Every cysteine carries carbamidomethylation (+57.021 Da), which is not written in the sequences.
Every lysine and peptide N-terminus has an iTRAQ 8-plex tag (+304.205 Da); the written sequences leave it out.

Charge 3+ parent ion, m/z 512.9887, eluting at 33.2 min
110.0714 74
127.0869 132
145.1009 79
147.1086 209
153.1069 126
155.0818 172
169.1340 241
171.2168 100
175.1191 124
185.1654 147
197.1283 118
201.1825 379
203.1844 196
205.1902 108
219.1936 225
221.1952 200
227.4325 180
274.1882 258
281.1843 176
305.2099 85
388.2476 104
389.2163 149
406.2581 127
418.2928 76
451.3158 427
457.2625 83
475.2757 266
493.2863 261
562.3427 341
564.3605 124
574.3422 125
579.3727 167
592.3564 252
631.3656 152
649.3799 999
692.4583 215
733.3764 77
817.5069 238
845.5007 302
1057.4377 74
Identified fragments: 649.3799 (b4), 451.3158 (y1), 562.3427 (y2-NH3), 845.5007 (b6), 475.2757 (b2-H2O), 493.2863 (b2), 592.3564 (b3), 169.1340 (int(PV-CO)), 817.5069 (a6), 692.4583 (y3), 155.0818 (int(GP)), 579.3727 (y2), 631.3656 (b4-H2O), 127.0869 (int(GP-CO)), 406.2581 (b1), 574.3422 (b3-H2O), 564.3605 (a3), 197.1283 (int(PV)), 305.2099 (cleaved tag)
Likeliest peptide: TSVGPVIQK 99%
Modifications: only the fixed ones | Precursor mass error: -3.5 ppm | Matched intensity: 60% | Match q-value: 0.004 | From protein: 5-demethoxyubiquinone hydroxylase, mitochondrial (COQ7, A0A8C2SK62) | Location: 77-85 | Residues the ladder does not order: P5-V6

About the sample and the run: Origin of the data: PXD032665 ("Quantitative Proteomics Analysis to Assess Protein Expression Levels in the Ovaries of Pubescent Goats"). Sample source (organism): Capra hircus. Cleaved with trypsin. Mass spectrometer used: Q Exactive HF.